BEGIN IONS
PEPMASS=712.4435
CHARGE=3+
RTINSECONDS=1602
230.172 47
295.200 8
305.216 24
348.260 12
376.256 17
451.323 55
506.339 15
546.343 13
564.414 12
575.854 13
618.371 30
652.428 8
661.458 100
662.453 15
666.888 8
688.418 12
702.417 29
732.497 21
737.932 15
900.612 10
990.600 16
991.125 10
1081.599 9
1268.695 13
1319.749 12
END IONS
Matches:
#1 [+304.2071]-AK[+304.2071]GPESGPAAPLK[+304.2071] 99%
Modified residues: a TMTpro tag on the N-terminus, a TMTpro tag on K2 and a TMTpro tag on K13; Matched intensity: 64%; Bonds covered: 8 of 12; Protein match: SH3 and multiple ankyrin repeat domains protein 2 (Shank2, Q80Z38); Location: 804-816; Stretches of unproven order: K2-E5, S6-G7
Fragment assignments:
451.323 → y1
564.414 → y2
661.458 → y3
732.497 → y4
376.256 → b1
546.343 → b5 2+
618.371 → b7 2+
666.888 → b8 2+
702.417 → b9 2+
737.932 → b10 2+
348.260 → a1
305.216 → tag ion

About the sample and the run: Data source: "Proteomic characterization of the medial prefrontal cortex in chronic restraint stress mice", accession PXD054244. The biological material was derived from Mus musculus. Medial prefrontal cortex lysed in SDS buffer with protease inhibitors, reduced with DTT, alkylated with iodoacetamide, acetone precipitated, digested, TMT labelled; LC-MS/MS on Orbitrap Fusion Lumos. Experimental condition: material: medial prefrontal cortex. Cleavage enzyme: trypsin. The instrument used was Orbitrap Fusion Lumos.